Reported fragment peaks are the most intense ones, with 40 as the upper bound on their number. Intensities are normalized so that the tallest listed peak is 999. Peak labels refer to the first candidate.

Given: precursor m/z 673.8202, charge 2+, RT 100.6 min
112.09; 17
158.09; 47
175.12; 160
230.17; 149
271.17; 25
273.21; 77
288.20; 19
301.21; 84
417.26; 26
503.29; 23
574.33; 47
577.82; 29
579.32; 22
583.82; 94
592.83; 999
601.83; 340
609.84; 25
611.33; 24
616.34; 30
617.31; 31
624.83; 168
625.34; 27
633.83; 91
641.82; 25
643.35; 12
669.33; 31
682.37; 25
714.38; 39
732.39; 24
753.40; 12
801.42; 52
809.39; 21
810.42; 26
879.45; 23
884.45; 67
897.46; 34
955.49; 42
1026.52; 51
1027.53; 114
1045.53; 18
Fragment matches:
175.12: y1
288.20: y2
503.29: y5
574.33: y6
732.39: y8
301.21: b1
158.09: y1-NH3
271.17: y2-NH3
643.35: y7-H2O
714.38: y8-H2O
801.42: y9-H3PO4
273.21: a1
624.83: p-H3PO4^2
641.82: p-CH4SO^2
112.09: R-NH3 immonium
230.17: intact tag
Peptide: (tmt)-AM(ox)S(ph)ASAAGSLR (0.55); alternatively (tmt)-AM(ox)SAS(ph)AAGSLR (0.45)
The doubt is over which residue is modified.
Source protein: Uncharacterized protein (CHLRE_17g732150v5, A8JFD9) | Protein positions: 43-53 | Protein's organism: Chlamydomonas reinhardtii

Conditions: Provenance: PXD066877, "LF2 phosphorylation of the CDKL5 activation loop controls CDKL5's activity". The sample is from Chlamydomonas reinhardtii. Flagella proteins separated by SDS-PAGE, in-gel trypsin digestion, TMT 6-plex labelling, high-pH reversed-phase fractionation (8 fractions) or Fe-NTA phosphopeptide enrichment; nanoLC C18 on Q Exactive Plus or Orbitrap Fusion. Proteins were subjected to digestion with trypsin. Method used for fragmentation: HCD.